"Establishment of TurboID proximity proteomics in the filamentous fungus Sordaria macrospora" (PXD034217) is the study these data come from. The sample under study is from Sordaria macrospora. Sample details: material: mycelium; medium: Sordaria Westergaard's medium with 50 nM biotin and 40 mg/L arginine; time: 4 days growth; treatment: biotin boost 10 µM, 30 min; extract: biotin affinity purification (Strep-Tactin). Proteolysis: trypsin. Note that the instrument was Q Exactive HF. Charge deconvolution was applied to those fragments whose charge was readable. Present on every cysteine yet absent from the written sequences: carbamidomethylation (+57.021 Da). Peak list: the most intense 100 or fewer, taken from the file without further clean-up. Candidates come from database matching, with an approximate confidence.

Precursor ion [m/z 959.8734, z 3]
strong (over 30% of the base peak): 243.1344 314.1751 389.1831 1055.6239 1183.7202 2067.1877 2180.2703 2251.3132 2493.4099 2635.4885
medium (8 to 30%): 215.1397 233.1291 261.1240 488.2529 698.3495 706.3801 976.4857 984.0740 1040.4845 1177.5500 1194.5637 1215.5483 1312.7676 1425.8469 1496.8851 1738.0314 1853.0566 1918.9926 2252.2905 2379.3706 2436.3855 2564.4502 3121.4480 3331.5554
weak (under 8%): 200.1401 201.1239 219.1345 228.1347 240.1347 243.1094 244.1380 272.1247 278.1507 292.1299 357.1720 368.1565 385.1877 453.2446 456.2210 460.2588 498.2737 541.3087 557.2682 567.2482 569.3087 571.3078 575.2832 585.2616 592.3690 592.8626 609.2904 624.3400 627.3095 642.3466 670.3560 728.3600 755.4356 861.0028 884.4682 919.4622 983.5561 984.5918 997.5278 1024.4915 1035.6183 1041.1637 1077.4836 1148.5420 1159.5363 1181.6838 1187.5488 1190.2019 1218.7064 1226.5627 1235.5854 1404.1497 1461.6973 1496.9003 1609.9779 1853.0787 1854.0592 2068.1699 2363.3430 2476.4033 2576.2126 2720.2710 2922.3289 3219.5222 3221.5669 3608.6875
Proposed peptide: IEAAGGQAITLDQLALEKPTGANTLLLR, probability 99%
Modified residues: none
Molecular formula: C126H217N35O41
Calculated mass: 2876.5971 Da
Bond coverage: 16 of 27
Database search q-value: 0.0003
Protein match: Large ribosomal subunit protein uL15/eL18 domain-containing protein (SMACR_06165, A0A8S8ZWQ9)
Protein's organism: Sordaria macrospora
Matched peaks:
1055.6239,y10
1183.7202,y11
592.3690,y11++
1312.7676,y12
1425.8469,y13
1496.8851,y14
1609.9779,y15
1738.0314,y16
1853.0566,y17
2067.1877,y19
2180.2703,y20
2251.3132,y21
2379.3706,y22
2436.3855,y23
1218.7064,y23++
2493.4099,y24
2564.4502,y25
2635.4885,y26
243.1344,b2
314.1751,b3
627.3095,b7
698.3495,b8
861.0028,y16-NH3++
1181.6838,y22-NH3++
2476.4033,y24-NH3
215.1397,a2
670.3560,a8
243.1094,internal-GGQ
272.1247,internal-EAA
244.1380,b2 M+1
1854.0592,y17 M+1